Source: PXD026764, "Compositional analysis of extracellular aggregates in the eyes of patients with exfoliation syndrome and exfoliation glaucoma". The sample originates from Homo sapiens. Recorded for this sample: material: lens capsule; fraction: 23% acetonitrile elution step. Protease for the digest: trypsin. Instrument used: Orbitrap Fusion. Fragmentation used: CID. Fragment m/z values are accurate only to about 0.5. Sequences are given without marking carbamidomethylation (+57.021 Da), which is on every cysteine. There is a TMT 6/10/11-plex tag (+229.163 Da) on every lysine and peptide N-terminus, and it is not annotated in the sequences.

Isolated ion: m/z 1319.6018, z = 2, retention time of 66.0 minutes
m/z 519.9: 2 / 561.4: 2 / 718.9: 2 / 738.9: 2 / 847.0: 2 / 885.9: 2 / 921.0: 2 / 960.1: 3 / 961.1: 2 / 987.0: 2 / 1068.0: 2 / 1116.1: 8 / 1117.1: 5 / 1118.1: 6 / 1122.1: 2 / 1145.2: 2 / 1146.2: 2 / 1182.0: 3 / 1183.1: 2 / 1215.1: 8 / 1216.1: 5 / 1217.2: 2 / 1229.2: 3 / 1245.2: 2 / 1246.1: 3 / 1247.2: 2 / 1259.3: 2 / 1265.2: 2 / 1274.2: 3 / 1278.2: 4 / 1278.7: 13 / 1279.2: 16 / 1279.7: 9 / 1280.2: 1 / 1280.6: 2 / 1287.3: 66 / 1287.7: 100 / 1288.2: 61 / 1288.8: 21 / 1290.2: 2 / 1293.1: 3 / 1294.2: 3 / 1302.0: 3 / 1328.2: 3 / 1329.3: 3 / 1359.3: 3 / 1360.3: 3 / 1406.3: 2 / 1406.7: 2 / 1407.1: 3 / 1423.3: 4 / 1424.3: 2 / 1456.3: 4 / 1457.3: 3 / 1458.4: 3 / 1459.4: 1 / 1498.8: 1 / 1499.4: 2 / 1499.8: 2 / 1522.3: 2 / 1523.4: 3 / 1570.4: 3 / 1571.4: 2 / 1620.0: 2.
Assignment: EGYCFTEVLQNM(+15.99)CQIGSSNR (50%); or another sequence or form (50%)
Fragment annotation: [(1215.1, "b8"), (1116.1, "b7"), (1216.1, "b8 isotope"), (1117.1, "b7 isotope"), (1423.3, "y12"), (1456.3, "b10"), (1293.1, "y11-NH3"), (1457.3, "b10 isotope"), (1182.0, "y10"), (1329.3, "b9 isotope"), (1328.2, "b9"), (1294.2, "y11-NH3 isotope"), (1570.4, "b11"), (1523.4, "y13 isotope"), (1424.3, "y12 isotope"), (1406.3, "y12-NH3"), (987.0, "b6"), (921.0, "y8"), (1522.3, "y13"), (738.9, "b4"), (519.9, "y5"), (1571.4, "b11 isotope"), (1183.1, "y10 isotope")]